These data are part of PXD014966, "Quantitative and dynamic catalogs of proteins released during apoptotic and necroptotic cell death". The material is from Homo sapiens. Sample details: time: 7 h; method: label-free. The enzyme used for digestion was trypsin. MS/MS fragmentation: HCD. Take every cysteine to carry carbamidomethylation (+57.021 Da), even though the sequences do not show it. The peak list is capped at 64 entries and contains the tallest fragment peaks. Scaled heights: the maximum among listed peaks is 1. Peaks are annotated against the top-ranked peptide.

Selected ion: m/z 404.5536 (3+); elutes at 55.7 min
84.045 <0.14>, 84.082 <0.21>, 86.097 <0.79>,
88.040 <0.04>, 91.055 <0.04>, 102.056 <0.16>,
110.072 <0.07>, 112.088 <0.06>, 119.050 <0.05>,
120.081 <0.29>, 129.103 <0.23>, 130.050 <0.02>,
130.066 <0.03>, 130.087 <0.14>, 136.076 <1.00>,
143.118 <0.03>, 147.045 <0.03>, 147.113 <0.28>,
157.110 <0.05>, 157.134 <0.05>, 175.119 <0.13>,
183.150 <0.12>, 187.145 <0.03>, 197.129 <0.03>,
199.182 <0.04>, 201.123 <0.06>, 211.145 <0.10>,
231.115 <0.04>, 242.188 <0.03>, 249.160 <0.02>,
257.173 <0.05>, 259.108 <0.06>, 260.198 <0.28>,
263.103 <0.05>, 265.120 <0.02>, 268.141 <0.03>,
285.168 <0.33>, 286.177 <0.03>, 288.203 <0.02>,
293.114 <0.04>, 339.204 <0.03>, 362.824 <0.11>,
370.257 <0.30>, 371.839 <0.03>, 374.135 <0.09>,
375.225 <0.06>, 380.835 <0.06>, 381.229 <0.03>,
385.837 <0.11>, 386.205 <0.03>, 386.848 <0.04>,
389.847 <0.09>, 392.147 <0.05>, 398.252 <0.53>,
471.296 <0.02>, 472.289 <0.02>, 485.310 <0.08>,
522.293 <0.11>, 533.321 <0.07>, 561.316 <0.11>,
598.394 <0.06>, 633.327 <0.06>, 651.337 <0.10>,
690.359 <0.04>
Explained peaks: {"imm(Y)": 136.08, "imm(L/I)": 86.10, "b_3": 398.25, "b_2": 285.17, "a_3": 370.26, "imm(F)": 120.08, "y_1": 147.11, "y_2": 260.20, "y_1-H2O": 129.10, "imm(K-NH3)": 84.08, "imm(E)": 102.06, "y_1-NH3": 130.09, "imm(E-H2O)": 84.05, "b_4": 561.32, "y_4": 522.29, "y_5": 651.34, "internal EFD-H2O": 374.14, "a_4": 533.32, "y_3": 375.23, "imm(R-NH3)": 112.09, "y_5-H2O": 633.33, "a_2": 257.17, "internal EFD": 392.15, "internal FD": 263.10, "internal YE": 293.11, "imm(D)": 88.04, "b_5": 690.36, "y_2-H2O": 242.19, "b_3-NH3": 381.23, "b_2-NH3": 268.14, "internal YE-CO": 265.12}
Proposed sequence: RQLYEFDIK
Confidence: confident, 99%
Error: +3.6 ppm
Source protein: N-acetylglucosamine-6-sulfatase (GNS, P15586)
Residues: 341-349
Observed mass: 1210.639 Da
Order taken from the database: R1-Q2